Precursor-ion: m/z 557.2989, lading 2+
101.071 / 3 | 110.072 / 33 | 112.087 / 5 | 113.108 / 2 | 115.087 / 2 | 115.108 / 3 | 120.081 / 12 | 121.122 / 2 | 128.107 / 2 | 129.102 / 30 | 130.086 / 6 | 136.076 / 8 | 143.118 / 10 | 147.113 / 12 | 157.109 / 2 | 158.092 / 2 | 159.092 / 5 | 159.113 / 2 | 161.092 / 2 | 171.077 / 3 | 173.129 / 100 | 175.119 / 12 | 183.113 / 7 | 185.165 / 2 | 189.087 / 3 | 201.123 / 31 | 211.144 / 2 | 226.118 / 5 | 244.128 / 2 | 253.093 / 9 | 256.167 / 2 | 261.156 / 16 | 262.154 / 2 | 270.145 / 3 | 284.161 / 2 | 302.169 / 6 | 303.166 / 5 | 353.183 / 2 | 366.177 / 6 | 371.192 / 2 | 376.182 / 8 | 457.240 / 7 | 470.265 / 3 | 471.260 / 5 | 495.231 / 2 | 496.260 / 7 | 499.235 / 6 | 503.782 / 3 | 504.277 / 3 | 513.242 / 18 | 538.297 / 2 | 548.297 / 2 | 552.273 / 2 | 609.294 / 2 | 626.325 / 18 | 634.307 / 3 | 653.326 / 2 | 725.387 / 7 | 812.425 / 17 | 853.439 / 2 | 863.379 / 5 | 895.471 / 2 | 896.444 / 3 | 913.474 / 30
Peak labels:
173.129	a2
110.072	imm H
201.123	b2
129.102	y1-H2O
913.474	y8
513.242	y4
626.325	y5
812.425	y7
261.156	y2
147.113	y1
253.093	int(HD)
376.182	y3
183.113	b2-H2O
457.240	y8^2
725.387	y6
130.086	y1-NH3
366.177	int(LHD)
302.169	b3
171.077	int(TS-H2O)
896.444	y8-NH3
189.087	int(TS)
470.265	b5-H2O
371.192	b4-H2O
244.128	y2-NH3
609.294	y5-NH3
161.092	int(TS-CO)
548.297	p-H2O^2
495.231	y4-H2O
853.439	b8
895.471	y8-H2O
284.161	b3-H2O
Shortlist:
* SLTSVLHDNK, confident
Mods: none
Calculated monoisotopic mass: 1112.5826 Da
Precursor error: +0.6 ppm
Cleavages seen: 8 of 9
Neutral mass: 1112.583 Da

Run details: The origin of the sample is Homo sapiens. Ions fragmented via HCD.